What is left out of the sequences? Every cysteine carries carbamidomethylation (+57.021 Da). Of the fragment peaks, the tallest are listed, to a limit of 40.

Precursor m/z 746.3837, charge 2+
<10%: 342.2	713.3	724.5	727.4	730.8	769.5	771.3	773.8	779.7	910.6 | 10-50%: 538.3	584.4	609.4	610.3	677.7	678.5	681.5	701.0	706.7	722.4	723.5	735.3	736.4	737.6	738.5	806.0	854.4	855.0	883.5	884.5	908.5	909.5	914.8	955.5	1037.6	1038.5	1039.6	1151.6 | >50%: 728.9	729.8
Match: MPLLEWLANNYK
Confidence: 90%
Chemical formula: C70H106N16O18S
Monoisotopic mass: 1490.7592 Da
Share of listed intensity explained: 22%
Bonds covered: 6 of 11
Protein: Eukaryotic release factor 1 (CHLRE_13g587050v5, Q8VZZ5)
Measured neutral mass: 1490.753 Da
Fragment annotation:
342.2  b3
538.3  y4
584.4  b5
609.4  y5
722.4  y6
737.6  precursor-H2O++
883.5  b7
884.5  b7 isotope
908.5  y7
1037.6  y8

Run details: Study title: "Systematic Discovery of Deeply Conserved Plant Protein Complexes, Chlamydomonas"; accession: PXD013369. The sample was taken from Chlamydomonas reinhardtii. The sample: run type: fraction series; strain: UTEX 2337 (cell wall-less); material: whole cells; extract: nuclear extract (CelLytic PN kit); method: size exclusion fractionation (BioSep-SEC-s4000), Orbitrap Fusion; fraction: 34. Digest: trypsin. Low-resolution MS/MS; allow 0.5 m/z on fragment masses.